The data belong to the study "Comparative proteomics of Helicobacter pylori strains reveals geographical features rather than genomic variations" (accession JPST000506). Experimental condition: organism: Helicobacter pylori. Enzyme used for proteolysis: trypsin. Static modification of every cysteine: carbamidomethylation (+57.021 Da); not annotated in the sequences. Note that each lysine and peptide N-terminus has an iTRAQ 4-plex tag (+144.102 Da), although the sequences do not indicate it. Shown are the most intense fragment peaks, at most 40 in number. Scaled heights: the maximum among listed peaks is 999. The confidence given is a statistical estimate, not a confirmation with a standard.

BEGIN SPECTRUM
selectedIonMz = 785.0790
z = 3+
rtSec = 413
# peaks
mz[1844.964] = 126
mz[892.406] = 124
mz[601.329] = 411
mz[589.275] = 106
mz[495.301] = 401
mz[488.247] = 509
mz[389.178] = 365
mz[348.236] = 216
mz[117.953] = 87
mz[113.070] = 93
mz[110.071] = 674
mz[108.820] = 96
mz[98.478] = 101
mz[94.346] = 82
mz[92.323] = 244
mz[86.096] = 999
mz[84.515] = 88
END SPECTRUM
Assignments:
- 348.236: y2 +GK
- 495.301: y3 +F
- 389.178: b2 +ED
- 488.247: b3 +V
- 601.329: b4 +I
- 86.096: immonium L/I
- 110.071: immonium H
Rank 1: EDVIWELLNHAQEHFGK
Confidence: good
Next best: none
Modifications: only the fixed ones
Formula: C102[13C]6H161N27[15N]2O30
Calculated monoisotopic mass: 2352.2106 Da
Mass error: +1.9 ppm
Bonds covered: 5 of 16
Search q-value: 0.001
Precursor neutral mass: 2352.215 Da
Residues the ladder does not order: E1-D2, W5-H14, G16-K17